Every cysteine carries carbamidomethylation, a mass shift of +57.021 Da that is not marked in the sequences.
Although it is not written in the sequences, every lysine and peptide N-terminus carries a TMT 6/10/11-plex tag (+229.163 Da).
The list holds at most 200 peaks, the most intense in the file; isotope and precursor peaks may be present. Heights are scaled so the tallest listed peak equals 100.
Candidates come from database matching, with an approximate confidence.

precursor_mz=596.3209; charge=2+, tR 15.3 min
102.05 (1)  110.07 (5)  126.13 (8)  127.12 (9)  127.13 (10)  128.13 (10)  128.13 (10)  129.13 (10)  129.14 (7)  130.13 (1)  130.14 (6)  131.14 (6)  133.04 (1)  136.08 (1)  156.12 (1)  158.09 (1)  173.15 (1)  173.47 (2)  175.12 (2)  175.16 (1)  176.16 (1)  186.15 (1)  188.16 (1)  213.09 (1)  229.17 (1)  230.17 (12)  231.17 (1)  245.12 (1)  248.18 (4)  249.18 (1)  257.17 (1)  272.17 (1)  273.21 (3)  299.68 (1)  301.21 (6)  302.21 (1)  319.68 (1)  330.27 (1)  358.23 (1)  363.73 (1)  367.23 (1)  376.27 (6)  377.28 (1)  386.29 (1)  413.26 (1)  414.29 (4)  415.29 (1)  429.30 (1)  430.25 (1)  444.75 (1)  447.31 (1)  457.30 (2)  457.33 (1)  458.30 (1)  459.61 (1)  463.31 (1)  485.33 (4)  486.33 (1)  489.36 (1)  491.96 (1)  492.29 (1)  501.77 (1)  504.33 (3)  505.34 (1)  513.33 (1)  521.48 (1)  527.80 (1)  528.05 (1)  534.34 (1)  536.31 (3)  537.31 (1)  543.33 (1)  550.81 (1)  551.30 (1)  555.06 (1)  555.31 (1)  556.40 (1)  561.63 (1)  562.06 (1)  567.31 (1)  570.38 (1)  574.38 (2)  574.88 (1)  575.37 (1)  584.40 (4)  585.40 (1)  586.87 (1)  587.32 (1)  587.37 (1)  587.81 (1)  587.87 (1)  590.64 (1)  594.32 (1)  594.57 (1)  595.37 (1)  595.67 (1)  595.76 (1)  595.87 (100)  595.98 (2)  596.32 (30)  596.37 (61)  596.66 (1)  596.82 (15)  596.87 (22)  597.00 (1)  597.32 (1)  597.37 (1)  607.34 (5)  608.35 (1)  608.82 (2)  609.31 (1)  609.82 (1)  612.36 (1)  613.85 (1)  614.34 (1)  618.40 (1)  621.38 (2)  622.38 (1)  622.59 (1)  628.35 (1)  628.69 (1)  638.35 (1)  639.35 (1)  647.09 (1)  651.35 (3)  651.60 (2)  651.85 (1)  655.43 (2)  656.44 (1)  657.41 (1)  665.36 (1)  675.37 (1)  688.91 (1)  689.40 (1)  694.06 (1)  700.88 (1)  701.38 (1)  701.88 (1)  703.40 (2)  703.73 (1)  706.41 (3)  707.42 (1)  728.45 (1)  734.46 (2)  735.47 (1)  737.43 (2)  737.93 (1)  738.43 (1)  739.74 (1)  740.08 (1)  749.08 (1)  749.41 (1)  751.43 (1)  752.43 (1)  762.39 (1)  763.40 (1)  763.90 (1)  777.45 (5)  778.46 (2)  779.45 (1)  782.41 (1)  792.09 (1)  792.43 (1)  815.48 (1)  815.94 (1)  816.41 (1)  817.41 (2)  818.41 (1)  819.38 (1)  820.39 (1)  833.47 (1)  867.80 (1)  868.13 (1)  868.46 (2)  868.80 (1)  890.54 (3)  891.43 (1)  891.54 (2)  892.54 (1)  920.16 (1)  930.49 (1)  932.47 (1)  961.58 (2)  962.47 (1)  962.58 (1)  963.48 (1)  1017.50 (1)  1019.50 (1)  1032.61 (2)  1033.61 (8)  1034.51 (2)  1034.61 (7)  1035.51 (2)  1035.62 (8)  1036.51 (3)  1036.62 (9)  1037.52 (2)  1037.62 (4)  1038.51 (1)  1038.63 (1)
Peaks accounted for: p++ at 596.32 | p++ M+1 at 596.82 | whole tag at 230.17 | tag reporter at 128.13 | tag reporter at 128.13 | tag reporter at 129.13 | tag reporter at 127.13 | tag reporter at 127.12 | tag reporter at 126.13 | tag reporter at 129.14 | b1 at 301.21 | tag reporter at 131.14 | tag reporter at 130.14 | a1 at 273.21 | b5 at 817.41 | y1 at 175.12 | p-H2O++ at 587.32 | p++ M+2 at 597.32 | whole tag M+1 at 231.17 | b2 at 430.25 | b5 M+1 at 818.41 | b3 at 543.33 | tag reporter at 130.13 | p-H2O++ M+1 at 587.81 | b1 M+1 at 302.21 | y6 at 762.39 | b6 at 930.49 | y1-NH3 at 158.09 | y7 at 891.43 | y2-NH3 at 245.12 | imm E at 102.05 | imm C(cam) at 133.04
Top hit: AELCNLSR
Reliability: 90%
Theoretical neutral mass: 1190.6280 Da
Explained intensity: 29%
Protein: Putative rab guanyl-nucleotide exchange factor (CTHT_0000130, G0RXR6)
Residues: 654-661
Precursor neutral mass: 1190.627 Da
Order not fixed by the main ion series: C4-N5
Probably mixed in: AGVLSASK (2+), giving b2 at 358.23 | y1 at 376.27 | b3 at 457.30 | y2 at 463.31 | y3 at 534.34 | b4 at 570.38 | y4 at 621.38 | b5 at 657.41 | b6 at 728.45 | y5 at 734.46 | b7 at 815.48

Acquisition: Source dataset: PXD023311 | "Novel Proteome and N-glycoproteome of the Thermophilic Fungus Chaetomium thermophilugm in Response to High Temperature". The sample was obtained from Thermochaetoides thermophila. Recorded for this sample: strain: CGMCC 3.17990; material: mycelium; medium: CCM medium; time: 3 days growth; temperature: 30, 50 and 55 °C mixed in one TMT set; fraction: 3. Peptides were produced with trypsin as the protease. Instrument used: Q Exactive Plus. Fragmentation used: HCD.